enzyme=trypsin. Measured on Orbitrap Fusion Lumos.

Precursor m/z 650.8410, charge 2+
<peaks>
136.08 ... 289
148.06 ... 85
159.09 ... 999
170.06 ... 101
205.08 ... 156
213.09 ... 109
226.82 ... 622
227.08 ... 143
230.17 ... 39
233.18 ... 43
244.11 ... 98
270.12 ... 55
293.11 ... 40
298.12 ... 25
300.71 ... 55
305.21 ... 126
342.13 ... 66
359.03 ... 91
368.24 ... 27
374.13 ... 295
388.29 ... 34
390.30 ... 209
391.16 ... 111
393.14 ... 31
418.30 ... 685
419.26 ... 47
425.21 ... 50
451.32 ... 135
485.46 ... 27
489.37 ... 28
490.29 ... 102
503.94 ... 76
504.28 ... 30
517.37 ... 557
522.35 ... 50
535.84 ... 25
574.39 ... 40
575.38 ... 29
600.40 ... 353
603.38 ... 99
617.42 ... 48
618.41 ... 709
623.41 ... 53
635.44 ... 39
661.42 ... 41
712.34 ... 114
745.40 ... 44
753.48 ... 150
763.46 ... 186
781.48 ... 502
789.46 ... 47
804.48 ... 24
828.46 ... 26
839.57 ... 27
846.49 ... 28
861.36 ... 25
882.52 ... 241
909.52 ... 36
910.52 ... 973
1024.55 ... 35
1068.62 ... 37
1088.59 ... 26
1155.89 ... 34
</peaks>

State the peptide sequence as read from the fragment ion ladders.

The uncharged mass of the precursor at m/z 650.8410 (2+) is 1299.667 Da.

y-ion series, C-terminus onward, starting at 19.018 (water plus a proton):
y1 148.06: +129.04 = E
y2 205.08: +57.02 = G
y3 391.16: +186.08 = W
Delta (MH+ - last y): 909.51 = an unassigned stretch

b series, read from the N-terminus, starting from a proton (1.007):
b1 418.30: +417.29 = L/I with the terminal +304.21
b2 517.37: +99.07 = V
b3 618.41: +101.04 = T
b4 781.48: +163.07 = Y
b5 910.52: +129.04 = E
Last b -> MH+ - H2O (whole peptide): 372.14 = a gap consistent with W + W

The match is (+304.21)-IVTYEWGE (calculated mass 1299.667 Da). The masses do not tell L from I, so that choice is not read from the ladders.

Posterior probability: 99%
Annotated peaks: 136.08 -> imm(Y) | 148.06 -> y(1) | 159.09 -> imm(W) | 205.08 -> y(2) | 244.11 -> internal-WG | 293.11 -> internal-YE | 305.21 -> intact tag | 390.30 -> a(1) | 391.16 -> y(3) | 418.30 -> b(1) | 489.37 -> a(2) | 517.37 -> b(2) | 600.40 -> b(3)-18 | 618.41 -> b(3) | 753.48 -> a(4) | 763.46 -> b(4)-18 | 781.48 -> b(4) | 882.52 -> a(5) | 910.52 -> b(5)